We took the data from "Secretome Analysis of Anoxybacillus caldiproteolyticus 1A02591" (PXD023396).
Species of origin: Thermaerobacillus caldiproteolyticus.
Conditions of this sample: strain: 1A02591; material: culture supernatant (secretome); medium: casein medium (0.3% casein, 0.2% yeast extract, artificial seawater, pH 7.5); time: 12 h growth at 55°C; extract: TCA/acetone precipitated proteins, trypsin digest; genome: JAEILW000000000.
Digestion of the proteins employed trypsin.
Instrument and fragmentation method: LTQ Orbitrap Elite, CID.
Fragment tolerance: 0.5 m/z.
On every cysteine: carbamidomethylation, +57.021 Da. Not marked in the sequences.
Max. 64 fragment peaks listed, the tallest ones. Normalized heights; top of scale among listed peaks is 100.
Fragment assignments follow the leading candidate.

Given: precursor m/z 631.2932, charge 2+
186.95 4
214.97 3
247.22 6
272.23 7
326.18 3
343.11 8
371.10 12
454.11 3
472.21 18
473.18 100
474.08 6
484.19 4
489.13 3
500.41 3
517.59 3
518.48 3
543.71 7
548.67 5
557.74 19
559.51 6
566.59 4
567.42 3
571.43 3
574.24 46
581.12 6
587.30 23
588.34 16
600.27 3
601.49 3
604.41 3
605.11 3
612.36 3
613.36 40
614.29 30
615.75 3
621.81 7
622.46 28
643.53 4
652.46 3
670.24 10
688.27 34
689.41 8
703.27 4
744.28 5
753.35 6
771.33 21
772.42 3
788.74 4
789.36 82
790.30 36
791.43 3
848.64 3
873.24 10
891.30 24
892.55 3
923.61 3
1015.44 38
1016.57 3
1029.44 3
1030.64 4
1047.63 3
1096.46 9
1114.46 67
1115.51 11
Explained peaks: y2 247.22, y4 473.18, y5 574.24, y6 703.27, y7 790.30, y8 891.30, b2 214.97, b3 272.23, b4 371.10, b5 472.21, b7 688.27, b8 789.36, b10 1015.44, b11 1114.46, y10-H2O 1029.44, b5-H2O 454.11, b7-H2O 670.24, b8-H2O 771.33, b11-H2O 1096.46, a4 343.11, prec-H2O++ 622.46, y4 isotope 474.08, b7 isotope 689.41, b8-H2O isotope 772.42, y7 isotope 791.43, b10 isotope 1016.57, b11 isotope 1115.51
Proposed peptides:
* DVGVTSETPEVE	0.99
Mods: none
Elemental formula: C52H84N12O24
Mass error: -0.2 ppm
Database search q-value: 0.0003
Protein match: Peptide/nickel transport system substrate-binding protein (HNR31_003217, A0A7W0C114)
Location: 586-597
Species: Thermaerobacillus caldiproteolyticus
Observed mass: 1260.572 Da
Residues whose order the peaks leave open: D1-V2, P9-E10